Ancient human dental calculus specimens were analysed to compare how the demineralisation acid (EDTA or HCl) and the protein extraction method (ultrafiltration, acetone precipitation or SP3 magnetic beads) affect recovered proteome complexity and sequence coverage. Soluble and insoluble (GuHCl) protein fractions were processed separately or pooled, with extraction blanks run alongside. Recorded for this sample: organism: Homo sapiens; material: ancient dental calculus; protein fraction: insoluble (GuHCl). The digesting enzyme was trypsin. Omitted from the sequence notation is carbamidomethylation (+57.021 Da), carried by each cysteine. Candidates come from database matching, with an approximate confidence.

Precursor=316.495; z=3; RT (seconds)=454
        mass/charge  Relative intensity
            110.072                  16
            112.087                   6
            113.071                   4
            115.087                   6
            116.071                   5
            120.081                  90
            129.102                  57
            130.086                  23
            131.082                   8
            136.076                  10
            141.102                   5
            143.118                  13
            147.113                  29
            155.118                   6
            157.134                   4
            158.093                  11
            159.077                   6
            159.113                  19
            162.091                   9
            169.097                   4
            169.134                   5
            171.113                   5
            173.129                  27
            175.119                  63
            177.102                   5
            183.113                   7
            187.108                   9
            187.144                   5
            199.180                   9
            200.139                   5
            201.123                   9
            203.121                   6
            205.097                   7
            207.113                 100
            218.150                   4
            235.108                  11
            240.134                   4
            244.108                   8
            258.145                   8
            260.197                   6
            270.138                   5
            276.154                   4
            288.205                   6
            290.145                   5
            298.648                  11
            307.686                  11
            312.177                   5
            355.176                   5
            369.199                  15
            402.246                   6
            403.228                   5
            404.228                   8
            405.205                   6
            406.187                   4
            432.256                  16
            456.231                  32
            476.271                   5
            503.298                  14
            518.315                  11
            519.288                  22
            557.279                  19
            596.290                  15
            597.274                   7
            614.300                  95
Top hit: VSFGTSGHR
Posterior probability: 99%
Modified residues: none
Chemical formula: C40H62N14O13
Share of listed intensity explained: 58%
Observed mass: 946.463 Da
Order taken from the database: V1-S2
Peak identities: 110.072 -> imm(H), 112.087 -> imm(R-NH3), 120.081 -> imm(F), 131.082 -> int. GT-CO, 158.093 -> y1-NH3, 159.077 -> int. GT, 159.113 -> a2, 169.097 -> b2-H2O, 175.119 -> y1, 177.102 -> int. FG-CO, 187.108 -> b2, 205.097 -> int. FG, 207.113 -> int. SF-CO, 235.108 -> int. SF, 270.138 -> y5-H2O²⁺, 298.648 -> y6-H2O²⁺, 312.177 -> y2, 369.199 -> y3, 456.231 -> y4, 557.279 -> y5, 596.290 -> y6-H2O, 597.274 -> y6-NH3, 614.300 -> y6